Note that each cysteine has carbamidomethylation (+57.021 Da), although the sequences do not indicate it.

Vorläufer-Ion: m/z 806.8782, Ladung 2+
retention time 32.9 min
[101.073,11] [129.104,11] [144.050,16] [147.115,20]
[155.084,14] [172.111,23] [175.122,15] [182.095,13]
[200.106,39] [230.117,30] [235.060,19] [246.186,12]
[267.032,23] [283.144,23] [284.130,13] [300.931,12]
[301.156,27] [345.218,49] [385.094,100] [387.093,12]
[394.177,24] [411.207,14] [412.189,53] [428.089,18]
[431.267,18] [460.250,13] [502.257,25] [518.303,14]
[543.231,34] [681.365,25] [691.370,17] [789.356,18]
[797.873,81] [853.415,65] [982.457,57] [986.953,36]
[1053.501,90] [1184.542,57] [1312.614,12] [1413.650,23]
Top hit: QATQMAEGDYSGQVK - 99%
Modified residues: none
Error: +13.6 ppm
Species: Carnobacterium maltaromaticum
Labelled peaks:
[101.073,11] [a1] [129.104,11] [y1-H2O] [144.050,16] [unknown] [147.115,20] [y1]
[155.084,14] [unknown] [172.111,23] [a2] [175.122,15] [unknown] [182.095,13] [b2-H2O]
[200.106,39] [b2] [230.117,30] [internal TQ] [235.060,19] [unknown] [246.186,12] [y2]
[267.032,23] [unknown] [283.144,23] [b3-H2O] [284.130,13] [b3-NH3] [300.931,12] [unknown]
[301.156,27] [b3] [345.218,49] [unknown] [385.094,100] [unknown] [387.093,12] [unknown]
[394.177,24] [unknown] [411.207,14] [b4-H2O] [412.189,53] [b4-NH3] [428.089,18] [unknown]
[431.267,18] [y4] [460.250,13] [unknown] [502.257,25] [unknown] [518.303,14] [y5]
[543.231,34] [b5-NH3] [681.365,25] [y6] [691.370,17] [unknown] [789.356,18] [unknown]
[797.873,81] [precursor-H2O^2] [853.415,65] [y8] [982.457,57] [y9] [986.953,36] [unknown]
[1053.501,90] [y10] [1184.542,57] [y11] [1312.614,12] [y12] [1413.650,23] [y13]

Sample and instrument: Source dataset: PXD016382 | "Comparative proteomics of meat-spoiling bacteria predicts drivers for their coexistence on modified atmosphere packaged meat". Recorded for this sample: material: bacterial cells; medium: meat simulation medium; time: exponential growth phase. Proteolysis was carried out with trypsin. Spectra from Q Exactive HF-X, fragmentation method HCD.